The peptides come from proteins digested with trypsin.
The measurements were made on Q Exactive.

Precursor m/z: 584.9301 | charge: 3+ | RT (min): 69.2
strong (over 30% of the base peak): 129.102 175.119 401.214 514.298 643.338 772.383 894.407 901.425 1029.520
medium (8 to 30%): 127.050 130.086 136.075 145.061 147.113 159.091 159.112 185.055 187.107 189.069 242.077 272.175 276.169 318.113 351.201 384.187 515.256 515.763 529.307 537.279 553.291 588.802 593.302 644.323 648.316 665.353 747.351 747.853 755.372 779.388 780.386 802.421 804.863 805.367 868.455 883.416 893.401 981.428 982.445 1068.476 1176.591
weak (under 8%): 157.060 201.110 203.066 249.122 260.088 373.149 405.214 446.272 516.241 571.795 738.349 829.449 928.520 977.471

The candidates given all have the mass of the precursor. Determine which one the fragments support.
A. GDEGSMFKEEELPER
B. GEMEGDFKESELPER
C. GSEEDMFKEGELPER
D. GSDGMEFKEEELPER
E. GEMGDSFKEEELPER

Option D. Matched b and y ions: 11 for A, 6 for B, 7 for C, 14 for D and 12 for E.

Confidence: very high
Fragment annotation: 127.050: b2-18; 145.061: b2; 175.119: y1; 185.055: internal SD-18; 189.069: internal GM; 201.110: y3(2+); 203.066: internal SD; 242.077: b3-18; 260.088: b3; 276.169: internal FK; 318.113: internal GME; 384.187: y3-17; 401.214: y3; 405.214: internal EFK; 514.298: y4; 588.802: y9(2+); 643.338: y5; 738.349: y12-18(2+); 747.351: y12(2+); 747.853: y12(2+) iso1; 772.383: y6; 804.863: y13(2+); 805.367: y13(2+) iso1; 883.416: y7-18; 901.425: y7; 1029.520: y8; 1176.591: y9